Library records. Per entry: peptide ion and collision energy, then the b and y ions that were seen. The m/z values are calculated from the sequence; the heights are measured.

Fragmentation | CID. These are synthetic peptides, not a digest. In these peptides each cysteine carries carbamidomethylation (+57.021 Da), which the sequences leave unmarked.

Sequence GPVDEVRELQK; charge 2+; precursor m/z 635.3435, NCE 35
```text
mz=254.150 int=10 (b3)
mz=275.171 int=13 (y2)
mz=337.203 int=5 (y5^2+)
mz=369.177 int=31 (b4)
mz=377.198 int=8 (b7^2+)
mz=386.737 int=8 (y6^2+)
mz=388.255 int=23 (y3)
mz=441.719 int=18 (b8^2+)
mz=451.259 int=26 (y7^2+)
mz=498.219 int=23 (b5)
mz=508.772 int=41 (y8^2+)
mz=517.298 int=10 (y4)
mz=558.306 int=69 (y9^2+)
mz=562.291 int=21 (b10^2+)
mz=597.288 int=67 (b6)
mz=606.833 int=59 (y10^2+)
mz=673.399 int=38 (y5)
mz=753.389 int=26 (b7)
mz=772.468 int=44 (y6)
mz=882.432 int=62 (b8)
mz=901.510 int=69 (y7)
mz=995.516 int=100 (b9)
mz=1016.537 int=46 (y8)
mz=1115.605 int=15 (y9)
mz=1123.574 int=92 (b10)
```

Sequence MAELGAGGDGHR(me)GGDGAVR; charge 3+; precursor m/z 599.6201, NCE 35
```text
mz=175.119 int=3 (y1)
mz=203.085 int=7 (b2)
mz=316.162 int=3 (y7^2+)
mz=332.127 int=25 (b3)
mz=345.224 int=2 (y3)
mz=402.246 int=8 (y4)
mz=445.212 int=12 (b4)
mz=469.749 int=2 (y9^2+)
mz=498.260 int=29 (y10^2+)
mz=502.233 int=8 (b5)
mz=517.273 int=3 (y5)
mz=555.774 int=33 (y11^2+)
mz=573.270 int=12 (b6)
mz=574.294 int=4 (y6)
mz=583.772 int=9 (b12^2+)
mz=584.284 int=12 (y12^2+)
mz=612.283 int=2 (b13^2+)
mz=612.795 int=67 (y13^2+)
mz=630.292 int=3 (b7)
mz=631.316 int=4 (y7)
mz=640.794 int=1 (b14^2+)
mz=648.314 int=26 (y14^2+)
mz=676.824 int=100 (y15^2+)
mz=687.313 int=3 (b8)
mz=698.307 int=7 (b15^2+)
mz=733.366 int=29 (y16^2+)
mz=762.336 int=2 (b17^2+)
mz=797.888 int=51 (y17^2+)
mz=801.433 int=1 (y8)
mz=802.340 int=5 (b9)
mz=811.871 int=4 (b18^2+)
mz=833.406 int=19 (y18^2+)
mz=995.513 int=2 (y10)
mz=996.420 int=2 (b11)
```

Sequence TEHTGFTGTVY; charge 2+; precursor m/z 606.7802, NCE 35
```text
mz=182.081 int=23 (y1)
mz=231.098 int=19 (b2)
mz=281.150 int=39 (y2)
mz=368.156 int=6 (b3)
mz=382.197 int=3 (y3)
mz=439.219 int=10 (y4)
mz=466.709 int=16 (b9^2+)
mz=469.204 int=6 (b4)
mz=516.243 int=100 (b10^2+)
mz=526.226 int=3 (b5)
mz=540.266 int=26 (y5)
mz=556.256 int=3 (y10^2+)
mz=673.294 int=29 (b6)
mz=774.342 int=23 (b7)
mz=831.363 int=10 (b8)
mz=845.404 int=6 (y8)
mz=932.411 int=84 (b9)
mz=982.463 int=3 (y9)
mz=1031.479 int=81 (b10)
```

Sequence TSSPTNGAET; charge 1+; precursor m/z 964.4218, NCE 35
```text
mz=491.210 int=9 (y5)
mz=588.262 int=5 (b6)
mz=592.257 int=2 (y6)
mz=645.284 int=8 (b7)
mz=689.310 int=100 (y7)
mz=716.321 int=17 (b8)
mz=776.342 int=51 (y8)
mz=845.364 int=55 (b9)
mz=863.374 int=2 (y9)
```

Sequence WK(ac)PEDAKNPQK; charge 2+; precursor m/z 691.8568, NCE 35
```text
mz=343.203 int=1 (y6^2+)
mz=357.192 int=26 (b2)
mz=372.224 int=3 (y3)
mz=486.267 int=4 (y4)
mz=513.764 int=15 (y9^2+)
mz=598.817 int=3 (y10^2+)
mz=614.362 int=2 (y5)
mz=618.804 int=1 (b10^2+)
mz=685.399 int=4 (y6)
mz=769.352 int=1 (b6)
mz=800.426 int=2 (y7)
mz=897.446 int=2 (b7)
mz=929.469 int=1 (y8)
mz=1011.489 int=2 (b8)
mz=1026.521 int=100 (y9)
mz=1236.601 int=1 (b10)
```

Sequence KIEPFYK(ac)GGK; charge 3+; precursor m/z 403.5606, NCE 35
```text
mz=131.081 int=2 (y3^2+)
mz=147.113 int=9 (y1)
mz=186.118 int=1 (b3^2+)
mz=204.134 int=3 (y2)
mz=216.134 int=9 (y4^2+)
mz=234.644 int=2 (b4^2+)
mz=242.186 int=3 (b2)
mz=261.156 int=67 (y3)
mz=297.666 int=52 (y5^2+)
mz=308.179 int=23 (b5^2+)
mz=371.229 int=19 (b3)
mz=389.710 int=30 (b6^2+)
mz=419.727 int=29 (y7^2+)
mz=431.261 int=77 (y4)
mz=468.282 int=65 (b4)
mz=474.763 int=64 (b7^2+)
mz=484.248 int=2 (y8^2+)
mz=503.274 int=4 (b8^2+)
mz=531.785 int=5 (b9^2+)
mz=540.790 int=2 (y9^2+)
mz=594.325 int=100 (y5)
mz=615.350 int=62 (b5)
mz=778.413 int=5 (b6)
```

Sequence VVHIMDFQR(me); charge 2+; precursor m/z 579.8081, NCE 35
```text
mz=189.135 int=2 (y1)
mz=317.193 int=1 (y2)
mz=336.203 int=17 (b3)
mz=421.715 int=3 (b7^2+)
mz=449.287 int=11 (b4)
mz=464.262 int=19 (y3)
mz=480.740 int=100 (y7^2+)
mz=530.274 int=7 (y8^2+)
mz=695.354 int=5 (b6)
mz=710.329 int=33 (y5)
mz=823.413 int=24 (y6)
mz=960.472 int=5 (y7)
mz=970.482 int=1 (b8)
```

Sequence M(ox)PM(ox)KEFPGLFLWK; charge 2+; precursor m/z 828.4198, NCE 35
```text
mz=333.192 int=4 (y2)
mz=446.276 int=5 (y3)
mz=447.198 int=2 (b7^2+)
mz=568.811 int=2 (y9^2+)
mz=593.345 int=5 (y4)
mz=605.785 int=5 (b10^2+)
mz=632.858 int=3 (y10^2+)
mz=649.268 int=5 (b5)
mz=662.327 int=5 (b11^2+)
mz=706.429 int=16 (y5)
mz=754.902 int=6 (y12^2+)
mz=755.367 int=11 (b12^2+)
mz=796.337 int=100 (b6)
mz=860.503 int=18 (y7)
mz=1007.571 int=13 (y8)
mz=1063.495 int=2 (b9)
mz=1136.614 int=12 (y9)
mz=1210.563 int=2 (b10)
mz=1264.709 int=10 (y10)
mz=1323.648 int=5 (b11)
```

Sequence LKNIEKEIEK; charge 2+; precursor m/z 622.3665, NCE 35
```text
mz=242.186 int=22 (b2)
mz=276.155 int=8 (y2)
mz=356.229 int=14 (b3)
mz=388.213 int=2 (y6^2+)
mz=389.239 int=13 (y3)
mz=428.250 int=8 (b7^2+)
mz=444.755 int=2 (y7^2+)
mz=469.313 int=10 (b4)
mz=484.792 int=5 (b8^2+)
mz=501.777 int=38 (y8^2+)
mz=518.282 int=12 (y4)
mz=549.314 int=7 (b9^2+)
mz=565.824 int=33 (y9^2+)
mz=598.356 int=19 (b5)
mz=646.377 int=29 (y5)
mz=726.451 int=8 (b6)
mz=775.420 int=36 (y6)
mz=855.493 int=10 (b7)
mz=888.504 int=32 (y7)
mz=968.578 int=16 (b8)
mz=1002.547 int=100 (y8)
mz=1097.620 int=28 (b9)
```

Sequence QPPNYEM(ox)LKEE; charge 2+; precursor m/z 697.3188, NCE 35
```text
mz=277.103 int=23 (y2)
mz=405.198 int=62 (y3)
mz=437.214 int=4 (b4)
mz=518.282 int=31 (y4)
mz=559.271 int=12 (b9^2+)
mz=584.763 int=100 (y9^2+)
mz=600.278 int=8 (b5)
mz=623.792 int=12 (b10^2+)
mz=633.290 int=15 (y10^2+)
mz=665.317 int=69 (y5)
mz=794.360 int=73 (y6)
mz=957.423 int=19 (y7)
mz=989.440 int=8 (b8)
mz=1117.535 int=12 (b9)
mz=1168.519 int=15 (y9)
```